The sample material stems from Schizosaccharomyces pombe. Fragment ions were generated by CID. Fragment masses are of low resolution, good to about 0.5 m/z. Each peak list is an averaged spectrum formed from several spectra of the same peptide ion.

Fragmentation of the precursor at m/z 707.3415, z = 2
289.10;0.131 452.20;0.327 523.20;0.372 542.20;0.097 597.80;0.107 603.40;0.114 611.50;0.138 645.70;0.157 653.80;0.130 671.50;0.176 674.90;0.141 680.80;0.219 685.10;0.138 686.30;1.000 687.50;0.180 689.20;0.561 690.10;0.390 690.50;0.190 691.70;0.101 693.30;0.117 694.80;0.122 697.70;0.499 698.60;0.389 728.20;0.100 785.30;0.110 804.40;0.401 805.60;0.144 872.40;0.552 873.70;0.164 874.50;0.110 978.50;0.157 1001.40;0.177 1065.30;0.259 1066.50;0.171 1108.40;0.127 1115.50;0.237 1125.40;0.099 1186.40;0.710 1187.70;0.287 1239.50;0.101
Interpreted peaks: 289.10 is y2+, 452.20 is y3+, 523.20 is y4+, 542.20 is b5+, 686.30 is y5+, 728.20 is b7+, 785.30 is y6+, 872.40 is y7+, 1001.40 is y8+, 1108.40 is b10-NH3+, 1115.50 is y9+, 1125.40 is b10+, 1186.40 is y10+, 1239.50 is b11+
Rank 1: VQANESVYAYNR
Probability correct: 99%
Modifications: none
Molecular formula: C61H92N18O21
Monoisotopic mass: 1412.6684 Da
Backbone bonds with an ion: 10 of 11
Source protein: Protein mlo2 (mlo2, Q09329)
Protein positions: 279-290
Taxon: Schizosaccharomyces pombe
Residues the ladder does not order: V1-Q2